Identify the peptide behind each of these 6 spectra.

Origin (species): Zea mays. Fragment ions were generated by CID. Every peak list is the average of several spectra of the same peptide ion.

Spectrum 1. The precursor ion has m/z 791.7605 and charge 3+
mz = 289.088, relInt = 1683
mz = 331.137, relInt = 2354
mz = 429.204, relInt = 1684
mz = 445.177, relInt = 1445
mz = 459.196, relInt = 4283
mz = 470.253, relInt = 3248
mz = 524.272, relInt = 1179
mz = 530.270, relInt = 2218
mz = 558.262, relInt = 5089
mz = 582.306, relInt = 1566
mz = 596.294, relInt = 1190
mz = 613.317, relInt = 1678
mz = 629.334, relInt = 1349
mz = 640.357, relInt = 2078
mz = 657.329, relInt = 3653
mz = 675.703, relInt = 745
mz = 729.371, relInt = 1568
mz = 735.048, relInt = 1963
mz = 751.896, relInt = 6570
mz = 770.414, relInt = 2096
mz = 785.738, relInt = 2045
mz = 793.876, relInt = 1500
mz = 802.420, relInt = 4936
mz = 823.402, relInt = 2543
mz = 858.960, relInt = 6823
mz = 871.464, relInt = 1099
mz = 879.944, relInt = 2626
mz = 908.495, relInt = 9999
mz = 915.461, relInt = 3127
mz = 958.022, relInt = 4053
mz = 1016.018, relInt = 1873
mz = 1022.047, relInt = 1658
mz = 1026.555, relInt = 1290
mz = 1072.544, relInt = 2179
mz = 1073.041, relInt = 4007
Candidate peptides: {"LGC(+57.02)QVVLTPELHGMVVAVPEPK": "very likely"}
Calculated monoisotopic mass: 2372.2596 Da
Marked peaks:
289.088  int. C(+57.02)Q
331.137  b3
445.177  int. GC(+57.02)QV
459.196  b4
470.253  y4
530.270  a5
558.262  b5
582.306  y11(2+)
629.334  a6
640.357  y6
657.329  b6
735.048  y20(3+)
751.896  y14(2+)
770.414  b7
785.738  parent-18(3+)
802.420  y15(2+)
858.960  y16(2+)
871.464  b8
908.495  y17(2+)
958.022  y18(2+)
1022.047  y19(2+)
1026.555  y10

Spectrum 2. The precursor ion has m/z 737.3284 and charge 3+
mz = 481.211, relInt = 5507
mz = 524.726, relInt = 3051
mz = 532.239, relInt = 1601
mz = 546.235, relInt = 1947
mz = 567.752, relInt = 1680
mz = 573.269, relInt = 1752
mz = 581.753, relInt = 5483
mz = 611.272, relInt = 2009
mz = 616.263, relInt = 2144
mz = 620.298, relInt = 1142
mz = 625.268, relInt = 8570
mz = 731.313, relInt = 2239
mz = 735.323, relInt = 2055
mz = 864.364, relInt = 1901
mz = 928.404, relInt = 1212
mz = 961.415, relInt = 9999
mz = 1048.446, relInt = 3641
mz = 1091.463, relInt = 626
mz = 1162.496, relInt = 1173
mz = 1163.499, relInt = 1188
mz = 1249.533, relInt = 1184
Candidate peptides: {"GYSHKPEEYASPEDMAN(+0.98)GVK": "very likely"}
Calculated monoisotopic mass: 2208.9634 Da
Marked peaks:
481.211  y9(2+)
524.726  y10(2+)
546.235  b9(2+)
573.269  b5
581.753  b10(2+)
616.263  b11-18(2+)
620.298  y6
625.268  b11(2+)
731.313  parent-18(3+)
735.323  y7
864.364  y8
928.404  b8
961.415  y9
1048.446  y10
1091.463  b9
1162.496  b10
1163.499  b10 isotope
1249.533  b11

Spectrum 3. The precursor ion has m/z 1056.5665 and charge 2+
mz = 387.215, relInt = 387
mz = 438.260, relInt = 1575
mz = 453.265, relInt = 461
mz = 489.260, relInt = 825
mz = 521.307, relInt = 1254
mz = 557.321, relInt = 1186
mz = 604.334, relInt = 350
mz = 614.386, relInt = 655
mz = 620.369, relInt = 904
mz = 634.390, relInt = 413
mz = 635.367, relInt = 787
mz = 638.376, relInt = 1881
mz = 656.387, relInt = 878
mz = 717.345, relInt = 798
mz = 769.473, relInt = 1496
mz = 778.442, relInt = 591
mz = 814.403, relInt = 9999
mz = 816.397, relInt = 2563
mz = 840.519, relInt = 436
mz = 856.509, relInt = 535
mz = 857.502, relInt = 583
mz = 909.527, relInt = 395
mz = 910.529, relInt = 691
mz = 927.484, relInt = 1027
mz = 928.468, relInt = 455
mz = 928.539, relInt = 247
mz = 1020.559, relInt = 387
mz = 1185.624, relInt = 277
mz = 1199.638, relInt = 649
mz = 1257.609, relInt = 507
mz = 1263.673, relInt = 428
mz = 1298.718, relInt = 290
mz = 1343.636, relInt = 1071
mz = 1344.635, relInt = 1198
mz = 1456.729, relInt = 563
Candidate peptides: {"GVLSVTVISAEELPPMDIGGK": "very likely"}
Calculated monoisotopic mass: 2111.1184 Da
Marked peaks:
387.215  int. SVTV
438.260  b5-18
489.260  y5
557.321  b6
638.376  b7-18
656.387  b7
717.345  y7
769.473  b8
814.403  y8
856.509  b9
857.502  b9 isotope
909.527  b10-18
927.484  y9
1185.624  b12
1298.718  b13
1343.636  y13
1344.635  y13 isotope
1456.729  y14

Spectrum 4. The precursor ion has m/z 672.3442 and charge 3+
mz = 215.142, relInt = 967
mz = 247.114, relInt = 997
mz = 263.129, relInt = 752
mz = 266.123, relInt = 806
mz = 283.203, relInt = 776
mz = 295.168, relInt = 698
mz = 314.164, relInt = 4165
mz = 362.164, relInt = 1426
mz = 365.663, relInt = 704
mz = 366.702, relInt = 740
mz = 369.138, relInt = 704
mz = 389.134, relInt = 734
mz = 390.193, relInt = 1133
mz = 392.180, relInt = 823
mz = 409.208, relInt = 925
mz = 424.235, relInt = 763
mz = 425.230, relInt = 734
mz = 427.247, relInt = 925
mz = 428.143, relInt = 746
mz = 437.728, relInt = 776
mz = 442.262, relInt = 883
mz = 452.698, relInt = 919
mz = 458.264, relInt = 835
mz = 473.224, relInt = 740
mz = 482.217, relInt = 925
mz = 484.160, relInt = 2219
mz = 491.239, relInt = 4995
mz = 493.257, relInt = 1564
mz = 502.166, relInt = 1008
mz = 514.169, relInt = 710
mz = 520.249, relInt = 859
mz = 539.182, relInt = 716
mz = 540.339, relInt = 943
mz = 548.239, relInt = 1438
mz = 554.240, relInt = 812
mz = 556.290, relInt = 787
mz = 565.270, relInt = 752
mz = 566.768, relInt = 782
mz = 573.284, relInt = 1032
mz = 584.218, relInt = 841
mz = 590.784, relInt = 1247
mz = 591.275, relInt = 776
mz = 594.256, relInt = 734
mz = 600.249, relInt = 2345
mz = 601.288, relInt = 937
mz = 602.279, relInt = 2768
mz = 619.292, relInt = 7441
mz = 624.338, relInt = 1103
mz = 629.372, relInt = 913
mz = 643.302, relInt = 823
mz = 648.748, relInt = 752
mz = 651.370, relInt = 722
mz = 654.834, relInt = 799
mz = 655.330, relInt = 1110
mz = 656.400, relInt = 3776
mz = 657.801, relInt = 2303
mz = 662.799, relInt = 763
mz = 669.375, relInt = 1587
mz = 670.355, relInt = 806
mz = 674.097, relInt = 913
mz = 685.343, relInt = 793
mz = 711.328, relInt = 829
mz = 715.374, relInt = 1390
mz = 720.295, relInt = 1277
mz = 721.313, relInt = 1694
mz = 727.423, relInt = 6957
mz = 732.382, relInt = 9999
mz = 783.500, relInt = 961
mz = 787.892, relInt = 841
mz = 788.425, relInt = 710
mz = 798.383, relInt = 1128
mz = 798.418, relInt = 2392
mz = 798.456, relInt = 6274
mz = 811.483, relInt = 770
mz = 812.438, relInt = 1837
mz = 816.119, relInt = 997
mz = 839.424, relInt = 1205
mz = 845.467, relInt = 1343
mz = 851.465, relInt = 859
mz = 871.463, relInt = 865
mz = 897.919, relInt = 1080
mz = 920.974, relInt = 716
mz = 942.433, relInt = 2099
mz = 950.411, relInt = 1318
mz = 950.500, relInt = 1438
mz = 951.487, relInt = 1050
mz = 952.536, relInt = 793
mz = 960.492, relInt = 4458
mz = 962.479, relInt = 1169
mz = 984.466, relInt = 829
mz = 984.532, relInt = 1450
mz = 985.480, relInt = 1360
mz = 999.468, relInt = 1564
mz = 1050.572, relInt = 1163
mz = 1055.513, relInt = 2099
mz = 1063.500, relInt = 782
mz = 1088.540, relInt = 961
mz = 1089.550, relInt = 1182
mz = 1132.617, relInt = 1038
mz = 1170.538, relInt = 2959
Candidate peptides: {"LAELLEEEGADIIQTEGGK": "near certain"}
Calculated monoisotopic mass: 2014.0106 Da
Marked peaks:
314.164  b3
366.702  y7(2+)
390.193  y4
427.247  b4
473.224  y5-18
491.239  y5
540.339  b5
601.288  y6-18
602.279  y6-17
619.292  y6
651.370  b6-18
669.375  b6
732.382  y7
798.418  b7
845.467  y8
942.433  y18-18(2+)
960.492  y9
984.466  b9
1055.513  b10
1088.540  y11
1089.550  y11 isotope
1170.538  b11

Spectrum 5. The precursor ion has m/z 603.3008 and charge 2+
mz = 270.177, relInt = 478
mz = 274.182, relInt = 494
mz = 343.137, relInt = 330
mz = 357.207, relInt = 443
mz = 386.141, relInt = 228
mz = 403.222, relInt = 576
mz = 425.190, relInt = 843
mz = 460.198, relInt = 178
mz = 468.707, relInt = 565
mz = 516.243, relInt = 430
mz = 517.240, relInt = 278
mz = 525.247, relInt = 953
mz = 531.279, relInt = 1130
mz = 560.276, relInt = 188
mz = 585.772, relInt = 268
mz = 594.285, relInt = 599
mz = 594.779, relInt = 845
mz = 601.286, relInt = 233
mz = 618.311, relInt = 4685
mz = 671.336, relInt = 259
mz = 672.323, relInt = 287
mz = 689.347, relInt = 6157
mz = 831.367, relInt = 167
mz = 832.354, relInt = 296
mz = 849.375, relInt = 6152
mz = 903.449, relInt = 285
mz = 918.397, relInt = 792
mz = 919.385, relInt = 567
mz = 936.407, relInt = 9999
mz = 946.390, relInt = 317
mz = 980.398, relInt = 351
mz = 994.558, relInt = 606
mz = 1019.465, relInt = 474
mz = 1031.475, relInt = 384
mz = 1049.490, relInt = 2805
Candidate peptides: {"GVLSC(+57.02)ASQEVR": "near certain"}
Calculated monoisotopic mass: 1204.5870 Da
Marked peaks:
270.177  b3
274.182  y2
357.207  b4
403.222  y3
425.190  y7(2+)
460.198  y8-17(2+)
468.707  y8(2+)
516.243  y9-18(2+)
517.240  b5
525.247  y9(2+)
531.279  y4
594.285  parent-18(2+)
594.779  parent-17(2+)
601.286  y5-17
618.311  y5
671.336  y6-18
672.323  y6-17
689.347  y6
831.367  y7-18
832.354  y7-17
849.375  y7
918.397  y8-18
919.385  y8-17
936.407  y8
1031.475  b10
1049.490  y9

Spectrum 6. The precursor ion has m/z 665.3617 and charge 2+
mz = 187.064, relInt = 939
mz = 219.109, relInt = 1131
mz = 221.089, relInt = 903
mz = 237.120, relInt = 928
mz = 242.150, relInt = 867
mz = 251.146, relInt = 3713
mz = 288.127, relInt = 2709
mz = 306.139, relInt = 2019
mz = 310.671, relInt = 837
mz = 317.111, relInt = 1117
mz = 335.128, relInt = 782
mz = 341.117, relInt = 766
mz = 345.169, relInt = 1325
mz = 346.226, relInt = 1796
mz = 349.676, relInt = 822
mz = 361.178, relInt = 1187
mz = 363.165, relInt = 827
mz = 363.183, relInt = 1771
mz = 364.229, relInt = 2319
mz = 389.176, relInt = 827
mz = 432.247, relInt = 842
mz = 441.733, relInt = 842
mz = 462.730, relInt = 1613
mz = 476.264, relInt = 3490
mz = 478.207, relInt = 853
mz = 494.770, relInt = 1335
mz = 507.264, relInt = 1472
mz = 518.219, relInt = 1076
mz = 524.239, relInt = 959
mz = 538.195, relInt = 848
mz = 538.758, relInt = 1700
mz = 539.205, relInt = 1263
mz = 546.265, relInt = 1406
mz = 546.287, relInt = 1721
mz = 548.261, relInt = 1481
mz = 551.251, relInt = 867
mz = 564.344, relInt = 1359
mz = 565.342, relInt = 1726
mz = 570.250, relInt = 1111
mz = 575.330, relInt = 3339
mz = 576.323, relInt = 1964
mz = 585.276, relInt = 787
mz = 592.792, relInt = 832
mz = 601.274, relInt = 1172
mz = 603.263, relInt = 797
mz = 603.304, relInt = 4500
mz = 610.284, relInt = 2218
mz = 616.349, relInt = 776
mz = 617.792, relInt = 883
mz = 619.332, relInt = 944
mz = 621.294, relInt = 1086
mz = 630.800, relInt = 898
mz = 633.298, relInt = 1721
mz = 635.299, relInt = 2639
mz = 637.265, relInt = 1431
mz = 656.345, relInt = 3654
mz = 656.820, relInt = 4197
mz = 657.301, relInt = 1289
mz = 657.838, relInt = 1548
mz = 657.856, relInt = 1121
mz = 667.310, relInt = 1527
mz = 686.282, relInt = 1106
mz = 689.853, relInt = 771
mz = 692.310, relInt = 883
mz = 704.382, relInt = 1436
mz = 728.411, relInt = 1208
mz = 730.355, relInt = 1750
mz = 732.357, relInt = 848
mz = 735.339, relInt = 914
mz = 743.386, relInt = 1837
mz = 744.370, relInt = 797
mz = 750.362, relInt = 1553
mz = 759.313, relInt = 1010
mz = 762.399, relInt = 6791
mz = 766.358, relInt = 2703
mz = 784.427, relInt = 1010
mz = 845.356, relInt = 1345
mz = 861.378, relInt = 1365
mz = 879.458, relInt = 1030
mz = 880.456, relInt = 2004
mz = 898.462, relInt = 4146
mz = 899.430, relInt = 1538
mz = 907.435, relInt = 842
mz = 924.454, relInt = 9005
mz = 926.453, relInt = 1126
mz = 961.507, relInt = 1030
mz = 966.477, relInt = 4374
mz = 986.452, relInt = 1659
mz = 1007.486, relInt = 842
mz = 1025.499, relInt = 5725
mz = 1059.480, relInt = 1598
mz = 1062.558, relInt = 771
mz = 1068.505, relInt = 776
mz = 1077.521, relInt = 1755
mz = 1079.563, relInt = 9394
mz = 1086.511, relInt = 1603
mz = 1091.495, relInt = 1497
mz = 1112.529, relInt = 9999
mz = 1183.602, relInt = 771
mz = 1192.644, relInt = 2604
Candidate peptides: {"HLISLYGNLGDK": "near certain"}
Calculated monoisotopic mass: 1328.7089 Da
Marked peaks:
251.146  b2
335.128  int. YGN
346.226  b3-18
364.229  b3
432.247  y4
546.287  y5
564.344  b5
603.304  y6
656.345  parent-18(2+)
766.358  y7
784.427  b7
879.458  y8
880.456  b8-18
898.462  b8
966.477  y9
1079.563  y10
1183.602  b11
1192.644  y11